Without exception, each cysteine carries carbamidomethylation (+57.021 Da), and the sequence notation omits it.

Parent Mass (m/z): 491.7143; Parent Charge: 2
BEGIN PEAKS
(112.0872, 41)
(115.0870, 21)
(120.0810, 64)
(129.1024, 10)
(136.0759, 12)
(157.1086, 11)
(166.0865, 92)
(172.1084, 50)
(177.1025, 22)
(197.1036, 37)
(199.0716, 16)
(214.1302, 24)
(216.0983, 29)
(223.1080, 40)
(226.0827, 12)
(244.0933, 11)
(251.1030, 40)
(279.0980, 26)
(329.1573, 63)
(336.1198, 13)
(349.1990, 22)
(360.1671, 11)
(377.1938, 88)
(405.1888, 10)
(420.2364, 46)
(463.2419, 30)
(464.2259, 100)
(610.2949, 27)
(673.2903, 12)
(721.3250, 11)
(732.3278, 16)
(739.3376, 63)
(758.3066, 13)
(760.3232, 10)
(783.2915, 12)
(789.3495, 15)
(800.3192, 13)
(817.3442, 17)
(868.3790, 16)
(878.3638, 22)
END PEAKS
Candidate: NEERSGSGF (99%)
Mods: none; Molecular formula: C39H59N13O17; Calculated mass: 981.4152 Da; Precursor mass error: -1.2 ppm; Matched intensity: 41%; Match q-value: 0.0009; Organism: Caenorhabditis elegans; Residues the ladder does not order: R4-G6
Fragment matches: 112.0872 = immonium R-NH3, 120.0810 = immonium F, 166.0865 = y1, 216.0983 = a2, 223.1080 = y2, 226.0827 = b2-H2O, 244.0933 = b2, 610.2949 = y6, 673.2903 = b6, 721.3250 = y7-H2O, 732.3278 = a7, 739.3376 = y7, 760.3232 = b7, 789.3495 = a8, 800.3192 = b8-NH3, 817.3442 = b8, 868.3790 = y8

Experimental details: The origin of the sample is Caenorhabditis elegans. Sample conditions: strain: syp-4::ha(ie29); gfp::cosa-1(meIs8); genotype: HA-tagged SYP-4, GFP-tagged COSA-1; material: meiotic nuclei from germline; time: young adult (48 hours after L1); medium: peptone-enriched nematode growth medium with E. coli OP50; treatment: bait: anti-HA antibody (SYP-4::HA); extract: anti-HA immunoprecipitation, in-gel digestion. The protease here was chymotrypsin.